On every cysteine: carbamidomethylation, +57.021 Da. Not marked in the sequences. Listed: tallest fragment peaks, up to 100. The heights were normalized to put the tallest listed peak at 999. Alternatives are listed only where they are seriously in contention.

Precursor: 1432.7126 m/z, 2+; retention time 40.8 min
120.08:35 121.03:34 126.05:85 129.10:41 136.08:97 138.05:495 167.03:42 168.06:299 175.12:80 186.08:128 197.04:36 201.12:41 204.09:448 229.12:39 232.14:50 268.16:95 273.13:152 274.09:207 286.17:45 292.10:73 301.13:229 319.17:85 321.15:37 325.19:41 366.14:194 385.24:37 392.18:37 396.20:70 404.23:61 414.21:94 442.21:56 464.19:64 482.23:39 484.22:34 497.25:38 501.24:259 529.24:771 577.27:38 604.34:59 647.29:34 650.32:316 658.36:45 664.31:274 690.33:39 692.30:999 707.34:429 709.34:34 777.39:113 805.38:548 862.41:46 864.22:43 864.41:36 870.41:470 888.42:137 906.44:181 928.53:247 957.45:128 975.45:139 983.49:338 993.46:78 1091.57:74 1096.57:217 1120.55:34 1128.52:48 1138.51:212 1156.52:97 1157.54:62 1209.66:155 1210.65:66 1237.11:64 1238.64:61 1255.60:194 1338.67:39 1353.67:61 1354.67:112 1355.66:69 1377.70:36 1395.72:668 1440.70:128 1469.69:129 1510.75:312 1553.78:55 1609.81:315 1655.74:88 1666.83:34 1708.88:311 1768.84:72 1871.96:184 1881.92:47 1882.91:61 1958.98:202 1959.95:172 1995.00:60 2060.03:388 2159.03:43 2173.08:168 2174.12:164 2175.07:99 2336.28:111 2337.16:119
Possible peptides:
* DLYHYITSYVVDGEIIIYGPAYSGR (prob. 0.99)
PTMs: none | Elemental formula: C134H194N30O40 | Cleavages seen: 21 of 24 | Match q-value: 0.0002 | Protein: Pregnancy-specific beta-1-glycoprotein 1 (PSG1, P11464) | Species: Homo sapiens | Order not shown by the fragments: D1-L2, G13-E14, P20-A21
Annotated peaks: 136.08: Imm-Y | 175.12: y1 | 201.12: a2 | 229.12: b2 | 232.14: y2 | 273.13: int. YH-CO | 301.13: int. YH | 319.17: y3 | 392.18: b3 | 414.21: int. LYH | 464.19: int. YHY | 482.23: y4 | 501.24: a4 | 529.24: b4 | 577.27: int. LYHY | 650.32: y6 | 664.31: a5 | 692.30: b5 | 707.34: y7 | 777.39: a6 | 805.38: b6 | 870.41: y8 | 888.42: b7-H2O | 906.44: b7 | 975.45: b8-H2O | 983.49: y9 | 993.46: b8 | 1096.57: y10 | 1138.51: b9-H2O | 1156.52: b9 | 1209.66: y11 | 1237.11: y22²⁺ | 1255.60: b10 | 1354.67: b11 | 1377.70: y13-H2O | 1395.72: y13 | 1469.69: b12 | 1510.75: y14 | 1609.81: y15 | 1655.74: b14 | 1708.88: y16 | 1768.84: b15 | 1871.96: y17 | 1881.92: b16 | 1882.91: b16+i | 1958.98: y18 | 1995.00: b17 | 2060.03: y19

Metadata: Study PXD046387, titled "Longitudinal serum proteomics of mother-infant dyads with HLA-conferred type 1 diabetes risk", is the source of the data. This sample is of Homo sapiens origin. Sample details: material: serum; clinical group: HLA-conferred type 1 diabetes risk; time: time of delivery. Cleaved with trypsin. Precursors were fragmented using HCD; instrument: Q Exactive HF.